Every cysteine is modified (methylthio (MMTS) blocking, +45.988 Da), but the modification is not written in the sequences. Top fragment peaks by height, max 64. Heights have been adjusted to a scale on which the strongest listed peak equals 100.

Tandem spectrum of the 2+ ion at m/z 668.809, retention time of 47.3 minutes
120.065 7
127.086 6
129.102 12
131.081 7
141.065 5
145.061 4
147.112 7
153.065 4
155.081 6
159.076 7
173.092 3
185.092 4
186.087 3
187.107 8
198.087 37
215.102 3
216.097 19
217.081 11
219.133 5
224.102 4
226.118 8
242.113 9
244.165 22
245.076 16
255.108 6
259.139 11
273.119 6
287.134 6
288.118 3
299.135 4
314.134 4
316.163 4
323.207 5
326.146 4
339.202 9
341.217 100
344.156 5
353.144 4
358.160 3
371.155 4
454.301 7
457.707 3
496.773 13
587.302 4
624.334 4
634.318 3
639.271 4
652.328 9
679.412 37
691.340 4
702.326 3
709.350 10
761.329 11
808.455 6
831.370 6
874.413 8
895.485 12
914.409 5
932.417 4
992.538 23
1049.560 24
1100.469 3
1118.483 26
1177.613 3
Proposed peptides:
  DEIKTDETADVT (very strong)
PTMs: none
Chemical formula: C54H89N13O26
Theoretical neutral mass: 1335.6042 Da
Intensity explained: 15%
Bonds covered: 8 of 11
Neutral mass: 1335.603 Da
Termini: one end was not made by the enzyme
Residues whose order the peaks leave open: D1-E2, K4-T5, A9-D10
Fragment ions:
120.065  y1
219.133  y2
245.076  b2
358.160  b3
587.302  b5
702.326  b6
831.370  b7
932.417  b8
1118.483  b10
914.409  b8-H2O
457.707  b8-H2O^2+
1100.469  b10-H2O
217.081  a2

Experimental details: The biological source of the sample is Marchantia polymorpha. The proteins underwent trypsin digestion. Acquisition: HCD on Orbitrap Exploris 480.